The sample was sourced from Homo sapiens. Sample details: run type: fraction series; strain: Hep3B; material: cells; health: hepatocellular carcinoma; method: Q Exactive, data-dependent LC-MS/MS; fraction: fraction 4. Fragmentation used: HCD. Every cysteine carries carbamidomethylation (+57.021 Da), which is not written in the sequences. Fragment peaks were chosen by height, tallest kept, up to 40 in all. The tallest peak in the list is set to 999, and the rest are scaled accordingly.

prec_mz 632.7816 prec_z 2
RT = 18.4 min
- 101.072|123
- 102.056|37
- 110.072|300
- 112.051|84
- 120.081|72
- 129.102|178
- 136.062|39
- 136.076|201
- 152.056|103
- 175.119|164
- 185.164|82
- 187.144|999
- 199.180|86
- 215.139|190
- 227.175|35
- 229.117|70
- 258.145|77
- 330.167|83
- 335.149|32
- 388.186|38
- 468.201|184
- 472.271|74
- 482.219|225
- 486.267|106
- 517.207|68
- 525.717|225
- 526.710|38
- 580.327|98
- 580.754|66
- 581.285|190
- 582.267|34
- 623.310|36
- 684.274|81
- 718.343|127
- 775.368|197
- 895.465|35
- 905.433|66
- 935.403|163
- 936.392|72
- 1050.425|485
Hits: {"TIDCGHVFCR": "99%"}
Formula: C52H81N17O16S2
Error: -0.2 ppm
Cleavages seen: 9 of 9
Source protein: Tripartite motif-containing protein 26 (TRIM26, Q12899)
Species: Homo sapiens
Peak annotations: 110.072 [Imm-H] | 120.081 [Imm-F] | 175.119 [y1] | 187.144 [a2] | 215.139 [b2] | 229.117 [internal-ID] | 330.167 [b3] | 335.149 [y2] | 388.186 [y6(2+)] | 468.201 [y7(2+)] | 482.219 [y3] | 517.207 [y8-NH3(2+)] | 525.717 [y8(2+)] | 581.285 [y4] | 582.267 [y9(2+)] | 684.274 [b6] | 718.343 [y5] | 775.368 [y6] | 935.403 [y7] | 1050.425 [y8]